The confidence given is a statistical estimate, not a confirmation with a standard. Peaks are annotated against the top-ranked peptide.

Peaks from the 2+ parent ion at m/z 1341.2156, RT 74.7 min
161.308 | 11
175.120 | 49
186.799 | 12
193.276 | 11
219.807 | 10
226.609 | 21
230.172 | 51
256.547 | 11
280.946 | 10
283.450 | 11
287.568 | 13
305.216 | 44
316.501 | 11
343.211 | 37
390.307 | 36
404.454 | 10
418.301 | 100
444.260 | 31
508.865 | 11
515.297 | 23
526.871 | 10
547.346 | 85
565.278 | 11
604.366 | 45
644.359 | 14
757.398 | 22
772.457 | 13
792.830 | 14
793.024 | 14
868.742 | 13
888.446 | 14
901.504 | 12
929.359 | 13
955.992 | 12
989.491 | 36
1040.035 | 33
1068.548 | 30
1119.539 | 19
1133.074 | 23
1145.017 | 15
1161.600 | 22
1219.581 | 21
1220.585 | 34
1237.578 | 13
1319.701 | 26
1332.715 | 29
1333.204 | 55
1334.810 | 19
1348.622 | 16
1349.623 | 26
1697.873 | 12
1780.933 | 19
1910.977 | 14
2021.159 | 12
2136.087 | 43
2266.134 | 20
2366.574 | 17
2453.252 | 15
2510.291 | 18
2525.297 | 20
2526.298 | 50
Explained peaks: 175.12 y1 | 305.22 whole tag | 343.21 y3 | 390.31 a1 | 418.30 b1 | 444.26 y4 | 515.30 y5 | 547.35 b2 | 604.37 b3 | 757.40 y7 | 772.46 b5 | 888.45 y8 | 901.50 b6 | 989.49 y9 | 1161.60 b16-NH3^2 | 1219.58 y11 | 1348.62 y12 | 1349.62 y12 isotope | 1780.93 y13
Best match: (tmtpro)-IEGPAEK(tmtpro)ETETMNQATPAR
Reliability: secure, 99%
Modified residues: a TMTpro tag on the N-terminus and a TMTpro tag on K7
Formula: C101[13C]14H191N27[15N]4O39S
Calculated monoisotopic mass: 2680.3987 Da
Intensity explained: 44%
Bond coverage: 14 of 18
Observed mass: 2680.417 Da
Order taken from the database: P4-A5, T9-E10, N13-Q14, P17-A18

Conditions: Source organism: Mus musculus. Proteins were cut into peptides with trypsin. Instrument used: Orbitrap Exploris 480. Fragmentation used: HCD.